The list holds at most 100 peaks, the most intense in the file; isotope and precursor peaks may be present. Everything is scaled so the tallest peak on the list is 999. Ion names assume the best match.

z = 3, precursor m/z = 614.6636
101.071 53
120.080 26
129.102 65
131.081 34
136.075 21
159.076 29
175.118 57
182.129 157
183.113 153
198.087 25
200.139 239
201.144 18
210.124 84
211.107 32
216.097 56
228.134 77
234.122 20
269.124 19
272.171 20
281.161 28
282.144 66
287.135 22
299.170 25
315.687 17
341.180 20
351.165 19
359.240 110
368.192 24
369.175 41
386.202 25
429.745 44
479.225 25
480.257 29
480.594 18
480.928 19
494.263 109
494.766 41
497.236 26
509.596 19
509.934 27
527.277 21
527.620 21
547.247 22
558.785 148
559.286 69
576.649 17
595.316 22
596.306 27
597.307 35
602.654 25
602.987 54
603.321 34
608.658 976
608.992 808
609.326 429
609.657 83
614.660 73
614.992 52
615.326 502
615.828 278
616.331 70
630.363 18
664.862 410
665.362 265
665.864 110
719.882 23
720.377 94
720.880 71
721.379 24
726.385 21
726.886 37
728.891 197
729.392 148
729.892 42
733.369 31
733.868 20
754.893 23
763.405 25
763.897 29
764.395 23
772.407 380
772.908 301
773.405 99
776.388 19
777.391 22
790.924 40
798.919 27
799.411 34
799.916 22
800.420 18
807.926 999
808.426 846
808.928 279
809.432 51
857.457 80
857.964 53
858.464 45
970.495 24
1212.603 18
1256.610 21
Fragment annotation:
175.12	y1
359.24	y3
630.36	y5
315.69	y5^2
429.75	y7^2
494.26	y8^2
558.79	y9^2
664.86	y11^2
728.89	y12^2
772.41	y13^2
807.93	y14^2
857.46	y15^2
228.13	b2
299.17	b3
386.20	b4
1212.60	b11
798.92	b14^2
970.50	y8-17
719.88	y12-18^2
720.38	y12-17^2
763.41	y13-18^2
763.90	y13-17^2
799.41	y14-17^2
210.12	b2-18
211.11	b2-17
281.16	b3-18
282.14	b3-17
368.19	b4-18
369.18	b4-17
497.24	b5-17
595.32	b6-18
596.31	b6-17
733.37	b13-18^2
101.07	a1
200.14	a2
608.66	precursor-18^3
614.66	precursor^3
131.08	AS-28 internal
159.08	AS internal
198.09	SQ-18 internal
216.10	SQ internal
269.12	ASQ-18 internal
287.14	ASQ internal
201.14	a2 M+1
494.77	y8^2 M+1
559.29	y9^2 M+1
608.99	precursor-18^3 M+1
609.33	precursor-18^3 M+2
609.66	precursor-18^3 M+3
614.99	precursor^3 M+1
665.36	y11^2 M+1
665.86	y11^2 M+2
720.88	y12-17^2 M+1
721.38	y12-17^2 M+2
729.39	y12^2 M+1
729.89	y12^2 M+2
733.87	b13-18^2 M+1
764.40	y13-17^2 M+1
772.91	y13^2 M+1
773.41	y13^2 M+2
799.92	y14-17^2 M+1
800.42	y14-17^2 M+2
808.43	y14^2 M+1
808.93	y14^2 M+2
809.43	y14^2 M+3
857.96	y15^2 M+1
858.46	y15^2 M+2
Match: QVASQVLEEVERDIAR
Assignment confidence: confident, 99%
Elemental formula: C77H132N24O28
Calculated monoisotopic mass: 1840.9643 Da
Precursor error: +2.5 ppm
Intensity explained: 82%
Bond coverage: 12 of 15
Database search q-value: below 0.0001
Taxon: Akkermansia muciniphila
Precursor neutral mass: 1840.969 Da
Residues whose order the peaks leave open: V6-L7, V10-E11, R12-D13

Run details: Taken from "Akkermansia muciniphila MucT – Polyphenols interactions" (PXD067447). The sample analysed here came from Akkermansia muciniphila ATCC BAA-835. Proteins were digested with trypsin. Instrument used: Orbitrap Exploris 480. Fragmentation used: HCD.